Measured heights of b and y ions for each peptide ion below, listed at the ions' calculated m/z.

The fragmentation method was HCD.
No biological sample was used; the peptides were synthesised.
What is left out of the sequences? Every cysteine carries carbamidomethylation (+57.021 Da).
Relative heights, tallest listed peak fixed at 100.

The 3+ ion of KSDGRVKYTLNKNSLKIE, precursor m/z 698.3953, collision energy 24
<peaks>
148.060 -> 37 y1
261.145 -> 67 y2
331.161 -> 11 b3
386.227 -> 7 b7^2
389.239 -> 22 y3
574.825 -> 22 b10^2
631.846 -> 19 b11^2
695.894 -> 48 b12^2
703.398 -> 19 y6
796.431 -> 11 b14^2
852.973 -> 48 b15^2
853.502 -> 33 y14^2
882.012 -> 15 y15^2
917.021 -> 100 b16^2
939.526 -> 11 y16^2
945.536 -> 11 y8
983.042 -> 30 y17^2
</peaks>

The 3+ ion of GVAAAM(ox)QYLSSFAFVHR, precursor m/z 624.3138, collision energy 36
<peaks>
156.593 -> 2 y2^2
157.097 -> 100 b2
175.119 -> 48 y1
206.127 -> 1 y3^2
228.134 -> 63 b3
279.661 -> 6 y4^2
299.171 -> 12 b4
312.178 -> 43 y2
315.180 -> 6 y5^2
370.208 -> 3 b5
388.714 -> 4 y6^2
411.246 -> 39 y3
432.230 -> 2 y7^2
475.746 -> 5 y8^2
517.244 -> 6 b6
532.288 -> 3 y9^2
558.315 -> 58 y4
613.819 -> 3 y10^2
629.352 -> 64 y5
645.302 -> 4 b7
677.849 -> 1 y11^2
751.366 -> 2 y12^2
776.420 -> 30 y6
808.366 -> 4 b8
863.452 -> 41 y7
921.450 -> 2 b9
950.484 -> 97 y8
1063.568 -> 54 y9
1226.632 -> 30 y10
1354.690 -> 12 y11
</peaks>

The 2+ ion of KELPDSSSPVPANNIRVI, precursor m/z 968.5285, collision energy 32
<peaks>
258.145 -> 12 b2
371.229 -> 67 b3
387.271 -> 9 y3
468.282 -> 2 b4
500.355 -> 5 y4
546.830 -> 1 y10^2
583.309 -> 16 b5
590.346 -> 2 y11^2
614.398 -> 6 y5
728.441 -> 8 y6
757.373 -> 8 b7
775.396 -> 2 b15^2
783.418 -> 28 y15^2
799.478 -> 4 y7
839.960 -> 19 y16^2
844.405 -> 13 b8
853.447 -> 7 b16^2
896.531 -> 100 y8
902.981 -> 4 b17^2
941.457 -> 2 b9
995.600 -> 4 y9
1040.526 -> 22 b10
1092.652 -> 50 y10
1179.684 -> 20 y11
1208.616 -> 2 b12
1266.716 -> 12 y12
1322.659 -> 1 b13
1353.749 -> 16 y13
1468.775 -> 4 y14
1565.828 -> 21 y15
</peaks>

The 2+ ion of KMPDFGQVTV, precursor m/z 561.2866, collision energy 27
<peaks>
118.086 -> 20 y1
219.134 -> 84 y2
260.143 -> 16 b2
318.202 -> 6 y3
338.660 -> 2 b6^2
402.689 -> 12 b7^2
452.223 -> 12 b8^2
472.222 -> 5 b4
502.747 -> 38 b9^2
619.291 -> 7 b5
650.351 -> 2 y6
676.312 -> 6 b6
804.371 -> 55 b7
862.430 -> 18 y8
903.439 -> 100 b8
1004.487 -> 27 b9
</peaks>

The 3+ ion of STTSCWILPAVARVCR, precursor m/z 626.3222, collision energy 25
<peaks>
189.087 -> 14 b2
377.167 -> 2 b4
464.761 -> 22 y8^2
521.303 -> 44 y9^2
537.197 -> 2 b5
577.845 -> 68 y10^2
670.885 -> 100 y11^2
723.277 -> 2 b6
750.900 -> 68 y12^2
794.416 -> 78 y13^2
844.940 -> 75 y14^2
</peaks>

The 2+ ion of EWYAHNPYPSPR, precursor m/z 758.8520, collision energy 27
<peaks>
175.119 -> 7 y1
272.172 -> 6 y2
316.129 -> 20 b2
456.257 -> 27 y4
479.193 -> 8 b3
484.241 -> 22 y8^2
519.759 -> 15 y9^2
601.291 -> 28 y10^2
619.320 -> 8 y5
687.289 -> 20 b5
694.331 -> 16 y11^2
716.373 -> 100 y6
801.331 -> 35 b6
830.416 -> 61 y7
967.474 -> 37 y8
1038.512 -> 28 y9
1061.448 -> 9 b8
1201.575 -> 17 y10
</peaks>

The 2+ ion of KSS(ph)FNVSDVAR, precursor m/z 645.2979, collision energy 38
<peaks>
175.119 -> 61 y1
216.134 -> 22 b2
246.156 -> 13 y2
345.224 -> 92 y3
460.251 -> 16 y4
547.283 -> 63 y5
644.244 -> 3 b5
646.352 -> 42 y6
760.395 -> 56 y7
907.463 -> 100 y8
</peaks>

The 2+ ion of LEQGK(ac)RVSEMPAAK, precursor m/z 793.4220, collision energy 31
<peaks>
147.113 -> 23 y1
218.150 -> 39 y2
386.240 -> 69 y4
517.280 -> 8 y5
535.285 -> 23 b9^2
600.806 -> 6 b10^2
672.359 -> 25 y12^2
684.851 -> 9 b12^2
736.880 -> 8 y13^2
754.421 -> 7 b6
1069.564 -> 55 b9
1200.604 -> 100 b10
1215.651 -> 9 y11
1368.694 -> 22 b12
1439.731 -> 21 b13
</peaks>

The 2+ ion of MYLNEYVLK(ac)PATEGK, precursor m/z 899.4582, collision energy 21
<peaks>
204.134 -> 5 y2
295.111 -> 14 b2
333.177 -> 5 y3
408.195 -> 8 b3
434.225 -> 5 y4
505.262 -> 1 y5
522.238 -> 5 b4
602.314 -> 100 y6
651.281 -> 13 b5
695.864 -> 2 y12^2
752.406 -> 11 y13^2
772.420 -> 38 y7
814.344 -> 9 b6
833.938 -> 2 y14^2
885.504 -> 43 y8
913.412 -> 14 b7
984.572 -> 28 y9
1026.496 -> 13 b8
1147.636 -> 29 y10
1196.602 -> 30 b9
1276.678 -> 9 y11
1364.692 -> 1 b11
1390.721 -> 13 y12
1503.805 -> 4 y13
1594.782 -> 1 b13
</peaks>

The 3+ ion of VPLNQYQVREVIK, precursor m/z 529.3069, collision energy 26
<peaks>
147.113 -> 12 y1
197.128 -> 12 b2
517.803 -> 4 y8^2
581.833 -> 8 y9^2
614.328 -> 12 b10^2
638.854 -> 48 y10^2
663.862 -> 16 b11^2
695.396 -> 92 y11^2
720.404 -> 12 b12^2
743.922 -> 100 y12^2
</peaks>

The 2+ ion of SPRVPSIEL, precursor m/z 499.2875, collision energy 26
<peaks>
132.102 -> 36 y1
185.092 -> 1 b2
261.145 -> 17 y2
312.677 -> 4 b6^2
341.193 -> 3 b3
369.219 -> 11 b7^2
374.229 -> 2 y3
433.740 -> 46 b8^2
440.262 -> 12 b4
537.314 -> 3 b5
558.313 -> 5 y5
624.346 -> 36 b6
737.430 -> 100 b7
866.473 -> 55 b8
</peaks>

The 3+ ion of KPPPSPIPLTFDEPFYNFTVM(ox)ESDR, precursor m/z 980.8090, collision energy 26
<peaks>
175.119 -> 12 y1
226.155 -> 13 b2
290.146 -> 6 y2
377.178 -> 14 y3
464.287 -> 2 b9^2
500.724 -> 3 y8^2
506.221 -> 16 y4
507.293 -> 3 b5
514.811 -> 5 b10^2
639.277 -> 3 y10^2
645.858 -> 18 b12^2
653.256 -> 38 y5
710.380 -> 20 b13^2
717.429 -> 40 b7
752.324 -> 31 y6
758.906 -> 18 b14^2
761.338 -> 100 y12^2
825.859 -> 3 y13^2
832.440 -> 9 b15^2
853.372 -> 57 y7
913.972 -> 9 b16^2
927.566 -> 17 b9
970.993 -> 6 b17^2
1000.440 -> 36 y8
1028.614 -> 15 b10
1044.527 -> 8 b18^2
1095.051 -> 3 b19^2
1112.499 -> 3 y18^2
1114.483 -> 65 y9
1175.682 -> 15 b11
1277.547 -> 32 y10
1290.709 -> 23 b12
1358.136 -> 4 y23^2
1419.752 -> 91 b13
1424.615 -> 11 y11
1521.668 -> 42 y12
1650.710 -> 3 y13
1663.873 -> 8 b15
1765.737 -> 4 y14
1826.936 -> 3 b16
</peaks>

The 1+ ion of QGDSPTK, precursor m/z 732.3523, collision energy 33
<peaks>
147.113 -> 14 y1
186.087 -> 3 b2
248.160 -> 15 y2
301.114 -> 6 b3
345.213 -> 100 y3
388.146 -> 11 b4
432.245 -> 67 y4
485.199 -> 3 b5
547.272 -> 8 y5
586.247 -> 13 b6
604.294 -> 9 y6
</peaks>